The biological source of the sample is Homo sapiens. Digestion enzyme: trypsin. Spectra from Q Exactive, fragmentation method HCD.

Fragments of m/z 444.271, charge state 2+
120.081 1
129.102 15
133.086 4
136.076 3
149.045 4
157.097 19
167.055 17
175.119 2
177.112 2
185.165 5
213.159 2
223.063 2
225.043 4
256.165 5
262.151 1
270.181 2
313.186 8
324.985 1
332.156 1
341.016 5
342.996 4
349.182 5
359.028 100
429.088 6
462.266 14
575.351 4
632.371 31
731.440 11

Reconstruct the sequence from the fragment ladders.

Precursor (2+) at m/z 444.271: neutral mass 886.527 Da.

y ladder (C-terminus first), start = water + proton (19.018):
y1 175.119: +156.101 = R
y2 262.151: +87.032 = S
y3 349.182: +87.031 = S
y4 462.266: +113.084 = L/I
y5 575.351: +113.085 = L/I
y6 632.371: +57.020 = G
y7 731.440: +99.069 = V
Beyond the last y ion, up to the whole peptide (MH+): 156.09 = tentatively R, or G + V, order unknown

We read the b series from the N-terminus, starting from a proton (1.007):
b 157.097: +156.090 = tentatively R, or G + V, order unknown
b 256.165: +99.068 = V
b 313.186: +57.021 = G

Sequence with mass gaps: [156.090 Da]VGLLSSR. Leu and Ile weigh the same, so both are written L.

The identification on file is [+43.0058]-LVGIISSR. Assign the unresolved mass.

[+43.0058]-L weighs 156.090, for the gap of 156.090.
Calculated mass 886.524 Da; observed 886.527 Da.

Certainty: 0.90
Assignments:
a(1)+: 129.102
b(1)+: 157.097
y(1)+: 175.119
b(2)+: 256.165
y(2)+: 262.151
internal VGI: 270.181
b(3)+: 313.186
y(3)-NH3+: 332.156
y(3)+: 349.182
y(4)+: 462.266
y(5)+: 575.351
y(6)+: 632.371
y(7)+: 731.440